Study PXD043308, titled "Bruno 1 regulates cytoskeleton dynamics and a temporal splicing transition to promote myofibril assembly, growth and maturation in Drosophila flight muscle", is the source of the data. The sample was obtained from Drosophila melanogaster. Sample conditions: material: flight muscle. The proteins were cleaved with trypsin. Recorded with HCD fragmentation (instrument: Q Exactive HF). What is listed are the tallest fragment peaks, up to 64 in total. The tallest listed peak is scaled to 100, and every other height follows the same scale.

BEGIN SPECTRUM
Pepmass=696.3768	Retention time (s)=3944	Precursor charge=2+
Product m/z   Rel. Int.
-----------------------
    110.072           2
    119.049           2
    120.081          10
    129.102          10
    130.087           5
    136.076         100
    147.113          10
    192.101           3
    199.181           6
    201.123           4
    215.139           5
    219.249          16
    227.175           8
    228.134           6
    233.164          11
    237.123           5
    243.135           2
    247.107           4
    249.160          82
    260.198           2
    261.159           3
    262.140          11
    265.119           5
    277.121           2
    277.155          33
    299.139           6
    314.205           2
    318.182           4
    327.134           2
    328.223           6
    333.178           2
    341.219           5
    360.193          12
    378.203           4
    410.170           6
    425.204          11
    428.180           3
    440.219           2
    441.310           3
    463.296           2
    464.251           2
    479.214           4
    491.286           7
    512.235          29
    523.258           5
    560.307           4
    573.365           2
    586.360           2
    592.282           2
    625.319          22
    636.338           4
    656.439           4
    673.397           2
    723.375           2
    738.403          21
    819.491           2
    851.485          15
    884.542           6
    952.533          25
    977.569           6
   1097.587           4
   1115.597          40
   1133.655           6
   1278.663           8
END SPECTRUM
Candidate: IYYTLLLSYDK, 0.99
Mods: none
Elemental formula: C68H102N12O19
Calculated monoisotopic mass: 1390.7384 Da
Precursor error: +0.5 ppm
Matched intensity: 83%
Backbone bonds with an ion: 10 of 10
From protein: Leucine-rich PPR motif-containing protein, mitochondrial (bsf, Q9VJ86)
Taxon: Drosophila melanogaster
Neutral mass: 1390.739 Da
Order taken from the database: none
Assignments: 129.102 = y1-H2O | 130.087 = y1-NH3 | 136.076 = Y immonium | 147.113 = y1 | 199.181 = LL-CO internal | 201.123 = LS internal | 215.139 = TL internal | 227.175 = LL internal | 237.123 = YT-CO internal | 247.107 = YT-H2O internal | 249.160 = a2 | 262.140 = y2 | 265.119 = YT internal | 277.155 = b2 | 299.139 = YY-CO internal | 314.205 = LLS internal | 327.134 = YY internal | 328.223 = TLL internal | 360.193 = YTL-H2O internal | 378.203 = YTL internal | 410.170 = YYT-H2O internal | 425.204 = y3 | 428.180 = YYT internal | 440.219 = b3 | 441.310 = TLLL internal | 479.214 = LSYD internal | 491.286 = YTLL internal | 512.235 = y4 | 523.258 = b4-H2O | 625.319 = y5 | 636.338 = b5-H2O | 738.403 = y6 | 851.485 = y7 | 952.533 = y8 | 1097.587 = y9-H2O | 1115.597 = y9 | 1278.663 = y10